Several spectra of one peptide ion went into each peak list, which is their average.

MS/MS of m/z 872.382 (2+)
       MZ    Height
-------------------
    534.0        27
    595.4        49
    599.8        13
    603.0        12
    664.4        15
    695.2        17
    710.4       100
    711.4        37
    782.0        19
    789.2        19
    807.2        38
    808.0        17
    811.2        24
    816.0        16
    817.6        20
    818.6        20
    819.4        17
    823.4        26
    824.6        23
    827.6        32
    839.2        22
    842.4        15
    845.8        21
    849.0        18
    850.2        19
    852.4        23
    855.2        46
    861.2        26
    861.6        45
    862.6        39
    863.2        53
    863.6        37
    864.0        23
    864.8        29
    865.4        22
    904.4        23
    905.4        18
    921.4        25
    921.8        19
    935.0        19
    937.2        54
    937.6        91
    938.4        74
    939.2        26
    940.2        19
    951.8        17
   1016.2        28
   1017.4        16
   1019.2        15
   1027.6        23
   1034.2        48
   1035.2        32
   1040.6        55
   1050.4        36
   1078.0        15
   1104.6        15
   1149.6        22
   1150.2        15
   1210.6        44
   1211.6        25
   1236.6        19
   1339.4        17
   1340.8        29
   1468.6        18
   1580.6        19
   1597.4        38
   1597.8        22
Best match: DC[Carbamidomethyl]EEC[Carbamidomethyl]INLDSTFIK [almost certain, 99%]
Chemical formula: C72H114N18O28S2; Explained intensity: 40%; Order not shown by the fragments: D1-C2, S10-I13
Fragment ions:
mz,ion
534.0,b4
595.4,y5
710.4,y6
711.4,y6 M+1
789.2,b6-H2O
807.2,b6
823.4,y7
863.2,p-H2O++
921.4,b7
937.6,y8
1016.2,b8-H2O
1034.2,b8
1035.2,b8 M+1
1050.4,y9
1210.6,y10
1211.6,y10 M+1
1339.4,y11
1468.6,y12
1580.6,b13-NH3
1597.4,b13

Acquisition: The sample comes from Danio rerio. MS/MS fragmentation: CID. Fragment tolerance: 0.5 m/z.